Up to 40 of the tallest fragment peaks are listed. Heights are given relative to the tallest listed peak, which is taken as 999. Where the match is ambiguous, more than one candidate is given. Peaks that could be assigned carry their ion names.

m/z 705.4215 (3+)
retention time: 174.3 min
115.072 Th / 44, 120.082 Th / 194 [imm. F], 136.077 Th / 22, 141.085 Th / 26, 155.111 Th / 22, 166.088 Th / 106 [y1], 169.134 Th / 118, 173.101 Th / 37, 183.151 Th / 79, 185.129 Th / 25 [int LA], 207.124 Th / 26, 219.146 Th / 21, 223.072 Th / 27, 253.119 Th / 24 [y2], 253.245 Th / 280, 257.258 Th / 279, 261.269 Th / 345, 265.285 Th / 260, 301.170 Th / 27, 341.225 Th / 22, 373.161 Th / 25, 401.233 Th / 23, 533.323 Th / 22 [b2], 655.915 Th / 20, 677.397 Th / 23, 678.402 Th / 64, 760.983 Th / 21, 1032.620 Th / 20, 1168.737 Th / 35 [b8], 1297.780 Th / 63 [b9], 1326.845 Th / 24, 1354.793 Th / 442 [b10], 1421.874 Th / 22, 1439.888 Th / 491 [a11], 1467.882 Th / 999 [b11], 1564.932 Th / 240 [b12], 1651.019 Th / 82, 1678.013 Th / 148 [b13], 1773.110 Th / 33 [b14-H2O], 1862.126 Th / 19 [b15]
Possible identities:
1. [+304.2071]-IDLRPVLGEGLPILASF, 99%
Monoisotopic mass: 2113.2472 Da
Precursor mass error: -2.1 ppm
Explained intensity: 59%
Bond coverage: 9 of 16
Measured neutral mass: 2113.243 Da

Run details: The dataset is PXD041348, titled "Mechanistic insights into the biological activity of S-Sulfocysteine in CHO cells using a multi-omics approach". Source species: Cricetulus griseus. Conditions of this sample: run type: fraction series; strain: CHO-K1 GS; material: cells; extract: tryptic peptides, high pH reversed-phase fraction; fraction: fraction 4. Protein digestion was performed with trypsin. Acquired on timsTOF Pro.